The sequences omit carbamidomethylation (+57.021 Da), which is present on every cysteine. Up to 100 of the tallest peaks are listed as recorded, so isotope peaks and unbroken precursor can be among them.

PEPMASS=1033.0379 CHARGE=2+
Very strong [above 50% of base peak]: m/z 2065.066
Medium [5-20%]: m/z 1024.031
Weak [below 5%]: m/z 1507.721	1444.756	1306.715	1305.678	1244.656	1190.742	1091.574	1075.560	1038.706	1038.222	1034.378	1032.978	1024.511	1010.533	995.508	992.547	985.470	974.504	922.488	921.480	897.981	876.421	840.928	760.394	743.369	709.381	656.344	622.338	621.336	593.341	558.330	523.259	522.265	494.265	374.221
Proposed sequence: EAALHVSNVAVVDSN(+0.98)GKPTR
P(correct): 0.85
Backbone bonds with an ion: 7 of 19
Protein match: Large ribosomal subunit protein uL24 (rplX, B8H4E5)
Measured neutral mass: 2064.061 Da
Fragment ions: 558.330 is y5, 760.394 is y7, 974.504 is y9, 1444.756 is y14, 840.928 is y16++, 522.265 is b5, 621.336 is b6, 921.480 is b9, 1091.574 is b11, 1305.678 is b13, 1507.721 is b15, 656.344 is y6-NH3, 743.369 is y7-NH3, 593.341 is a6, 1024.031 is prec-H2O++, 1024.511 is prec-NH3++, 2065.066 is prec, 622.338 is b6 isotope

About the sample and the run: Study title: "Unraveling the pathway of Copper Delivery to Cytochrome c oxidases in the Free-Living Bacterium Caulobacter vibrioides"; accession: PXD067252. Species of origin: Caulobacter vibrioides NA1000. Experimental condition: strain: NA1000; material: whole cells. The digestion used trypsin. The experiment used timsTOF Pro as its mass spectrometer.